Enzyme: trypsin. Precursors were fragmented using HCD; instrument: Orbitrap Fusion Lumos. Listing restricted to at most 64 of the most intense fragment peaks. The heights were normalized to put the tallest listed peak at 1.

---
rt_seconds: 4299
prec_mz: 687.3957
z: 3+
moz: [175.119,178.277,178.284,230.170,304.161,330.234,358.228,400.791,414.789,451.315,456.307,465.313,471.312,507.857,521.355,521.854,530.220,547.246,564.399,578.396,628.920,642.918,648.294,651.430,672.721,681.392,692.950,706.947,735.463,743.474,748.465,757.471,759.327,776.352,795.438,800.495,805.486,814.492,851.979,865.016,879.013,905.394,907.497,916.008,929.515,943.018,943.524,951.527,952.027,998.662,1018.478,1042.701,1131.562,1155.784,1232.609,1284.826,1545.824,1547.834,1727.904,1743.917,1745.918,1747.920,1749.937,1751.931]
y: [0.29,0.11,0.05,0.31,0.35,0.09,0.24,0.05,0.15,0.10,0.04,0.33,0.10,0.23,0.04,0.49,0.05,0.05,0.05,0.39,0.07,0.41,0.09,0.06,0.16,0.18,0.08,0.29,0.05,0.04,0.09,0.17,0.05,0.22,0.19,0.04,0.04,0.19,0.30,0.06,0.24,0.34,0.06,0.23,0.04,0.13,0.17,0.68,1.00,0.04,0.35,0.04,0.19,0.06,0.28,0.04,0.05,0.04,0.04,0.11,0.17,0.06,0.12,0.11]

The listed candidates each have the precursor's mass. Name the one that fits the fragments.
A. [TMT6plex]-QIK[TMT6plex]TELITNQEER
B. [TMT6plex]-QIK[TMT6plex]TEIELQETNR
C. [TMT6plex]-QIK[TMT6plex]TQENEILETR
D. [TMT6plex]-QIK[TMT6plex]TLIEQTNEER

It is D, [TMT6plex]-QIK[TMT6plex]TLIEQTNEER.

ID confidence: 99%
Fragment annotation:
175.12 → y1
230.17 → tag ion
304.16 → y2
330.23 → a1
358.23 → b1
414.79 → b3^2
456.31 → b4-H2O^2
465.31 → b4^2
471.31 → b2
521.85 → b5^2
530.22 → y4-NH3
547.25 → y4
578.40 → b6^2
642.92 → b7^2
648.29 → y5
681.39 → p-H2O^3
706.95 → b8^2
748.47 → b9-H2O^2
757.47 → b9^2
759.33 → y6-NH3
776.35 → y6
795.44 → y11^2
805.49 → b10-H2O^2
814.49 → b10^2
851.98 → y12^2
879.01 → b11^2
905.39 → y7
1018.48 → y8
1042.70 → b5
1131.56 → y9
1155.78 → b6
1232.61 → y10
1284.83 → b7